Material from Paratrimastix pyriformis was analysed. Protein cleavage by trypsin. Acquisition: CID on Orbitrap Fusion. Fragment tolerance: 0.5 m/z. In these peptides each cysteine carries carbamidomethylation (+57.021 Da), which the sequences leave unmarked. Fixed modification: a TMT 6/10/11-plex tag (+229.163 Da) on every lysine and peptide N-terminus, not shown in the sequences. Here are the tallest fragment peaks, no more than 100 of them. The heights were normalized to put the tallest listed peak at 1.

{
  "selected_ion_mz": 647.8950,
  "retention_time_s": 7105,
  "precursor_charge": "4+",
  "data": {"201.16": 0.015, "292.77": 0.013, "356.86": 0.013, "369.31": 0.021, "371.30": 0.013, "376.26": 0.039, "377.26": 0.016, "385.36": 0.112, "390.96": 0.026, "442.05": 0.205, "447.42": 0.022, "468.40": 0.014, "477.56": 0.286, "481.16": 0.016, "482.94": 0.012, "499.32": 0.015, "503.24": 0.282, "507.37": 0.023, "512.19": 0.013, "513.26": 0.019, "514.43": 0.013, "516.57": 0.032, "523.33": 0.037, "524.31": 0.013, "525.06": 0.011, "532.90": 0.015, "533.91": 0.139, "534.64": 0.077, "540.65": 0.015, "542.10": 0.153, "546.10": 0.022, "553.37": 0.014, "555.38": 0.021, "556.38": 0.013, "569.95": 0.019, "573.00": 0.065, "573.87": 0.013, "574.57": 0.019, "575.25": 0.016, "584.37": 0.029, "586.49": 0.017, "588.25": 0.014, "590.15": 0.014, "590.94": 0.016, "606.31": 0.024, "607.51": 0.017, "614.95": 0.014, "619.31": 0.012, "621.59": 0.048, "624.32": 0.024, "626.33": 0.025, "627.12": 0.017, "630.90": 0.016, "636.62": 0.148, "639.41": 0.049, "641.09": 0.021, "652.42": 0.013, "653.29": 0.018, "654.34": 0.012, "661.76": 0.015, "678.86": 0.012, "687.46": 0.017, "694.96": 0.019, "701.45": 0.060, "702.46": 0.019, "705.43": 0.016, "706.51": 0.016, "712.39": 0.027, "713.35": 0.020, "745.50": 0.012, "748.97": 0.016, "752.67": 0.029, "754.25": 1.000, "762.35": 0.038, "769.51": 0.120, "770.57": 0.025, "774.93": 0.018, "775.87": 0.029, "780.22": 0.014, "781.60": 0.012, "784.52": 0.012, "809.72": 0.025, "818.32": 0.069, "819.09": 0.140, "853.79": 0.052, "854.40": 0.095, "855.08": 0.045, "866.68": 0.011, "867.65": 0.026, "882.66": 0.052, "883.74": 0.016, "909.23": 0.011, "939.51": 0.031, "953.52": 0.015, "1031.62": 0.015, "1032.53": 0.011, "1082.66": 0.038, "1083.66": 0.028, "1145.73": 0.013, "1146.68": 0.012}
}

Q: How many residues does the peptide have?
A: Residues: 21.

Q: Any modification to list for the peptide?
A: No, nothing to report.

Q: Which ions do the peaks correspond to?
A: y5 at 555.38, y8²⁺ at 533.91, y10²⁺ at 641.09, y12³⁺ at 503.24, y14²⁺ at 854.40, b4 at 584.37, b5 at 712.39, b6 at 769.51, b6²⁺ at 385.36, b7 at 882.66, b7²⁺ at 442.05, b8²⁺ at 477.56, b9 at 1082.66, b9²⁺ at 542.10, y12²⁺ or y20³⁺ at 754.25, b6+i at 770.57, b7+i at 883.74, b9+i at 1083.66

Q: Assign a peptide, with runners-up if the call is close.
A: VALAQGLAEPETIPGKPGLIR
Certainty: 0.99

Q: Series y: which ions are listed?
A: y5, y8, y10, y12 and y14.